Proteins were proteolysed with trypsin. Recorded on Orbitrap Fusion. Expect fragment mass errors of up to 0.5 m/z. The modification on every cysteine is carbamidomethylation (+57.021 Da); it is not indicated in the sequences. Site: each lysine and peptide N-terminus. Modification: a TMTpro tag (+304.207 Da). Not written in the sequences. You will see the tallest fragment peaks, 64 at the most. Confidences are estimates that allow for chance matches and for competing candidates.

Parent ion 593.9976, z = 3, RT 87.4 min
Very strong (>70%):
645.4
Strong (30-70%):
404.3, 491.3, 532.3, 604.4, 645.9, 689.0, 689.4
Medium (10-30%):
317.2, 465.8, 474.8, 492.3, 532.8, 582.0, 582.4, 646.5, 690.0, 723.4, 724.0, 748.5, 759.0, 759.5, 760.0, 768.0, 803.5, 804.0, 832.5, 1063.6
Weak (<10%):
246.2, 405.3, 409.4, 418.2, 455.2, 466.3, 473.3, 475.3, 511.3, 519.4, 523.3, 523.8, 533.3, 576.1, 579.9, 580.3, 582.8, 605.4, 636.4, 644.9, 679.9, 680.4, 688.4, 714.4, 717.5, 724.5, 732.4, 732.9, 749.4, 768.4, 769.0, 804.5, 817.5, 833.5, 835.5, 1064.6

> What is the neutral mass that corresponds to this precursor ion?
The m/z less the proton mass (1.00728), all multiplied by 3, is 1778.971 Da.

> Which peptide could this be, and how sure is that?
{"VDTQSLDLLSSAAR": "99%"}

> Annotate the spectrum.
246.2: y2, 317.2: y3, 404.3: y4, 405.3: y4 iso1, 474.8: b6++, 491.3: y5, 492.3: y5 iso1, 519.4: b2, 523.3: b7-H2O++, 532.3: b7++, 579.9: b8-H2O++, 604.4: y6, 605.4: y6 iso1, 645.4: b9++, 679.9: b10-H2O++ or y13-H2O++, 689.0: y13++ or b10++, 717.5: y7, 723.4: b11-H2O++, 732.4: b11++, 748.5: b4, 749.4: b4 iso1, 759.0: b12-H2O++, 768.0: b12++, 803.5: b13++, 817.5: b5-H2O, 832.5: y8, 833.5: y8 iso1, 835.5: b5, 1063.6: b7, 1064.6: b7 iso1